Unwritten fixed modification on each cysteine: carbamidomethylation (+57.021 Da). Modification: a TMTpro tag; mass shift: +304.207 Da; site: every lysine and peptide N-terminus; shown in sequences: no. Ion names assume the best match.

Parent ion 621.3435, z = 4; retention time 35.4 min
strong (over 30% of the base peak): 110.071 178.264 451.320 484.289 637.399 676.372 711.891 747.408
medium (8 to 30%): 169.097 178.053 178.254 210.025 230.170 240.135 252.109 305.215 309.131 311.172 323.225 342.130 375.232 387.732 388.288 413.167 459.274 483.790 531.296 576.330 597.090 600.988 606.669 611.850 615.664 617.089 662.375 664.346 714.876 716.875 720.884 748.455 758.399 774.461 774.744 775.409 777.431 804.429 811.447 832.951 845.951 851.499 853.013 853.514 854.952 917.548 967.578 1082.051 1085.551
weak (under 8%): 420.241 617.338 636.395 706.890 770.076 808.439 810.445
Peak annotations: 451.320 is y1 +K; 637.399 is y2 +W; 774.461 is y3 +H; 387.732 is y3^2; 758.399 is y11^2; 420.241 is b1 +D; 967.578 is b3 +KD; 484.289 is b3^2; 576.330 is b5^2 +PS; 611.850 is b6^2 +A; 676.372 is b7^2 +E; 711.891 is b8^2 +A; 747.408 is b9^2 +A; 804.429 is b10^2 +N; 854.952 is b11^2 +T; 845.951 is b11-H2O^2; 617.089 is precursor-NH3^4; 110.071 is H immonium; 305.215 is whole tag; 617.338 is precursor-NH3^4 isotope
Leading candidate: DKDPSAEAANTHWK - 0.99
Modified residues: only the fixed ones; Molecular formula: C91[13C]21H175N23[15N]6O33; Mass error: +0.6 ppm; Backbone bonds with an ion: 11 of 13; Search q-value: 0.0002; Taxon: Mus musculus

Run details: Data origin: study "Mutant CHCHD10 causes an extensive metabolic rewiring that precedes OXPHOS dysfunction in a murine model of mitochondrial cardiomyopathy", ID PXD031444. The biological source of the sample is Mus musculus. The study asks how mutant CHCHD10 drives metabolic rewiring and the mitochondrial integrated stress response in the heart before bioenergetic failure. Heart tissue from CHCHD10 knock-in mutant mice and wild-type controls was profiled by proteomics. The sample: material: heart. For digestion, trypsin was used. Fragmentation: HCD; instrument: Orbitrap Fusion Lumos.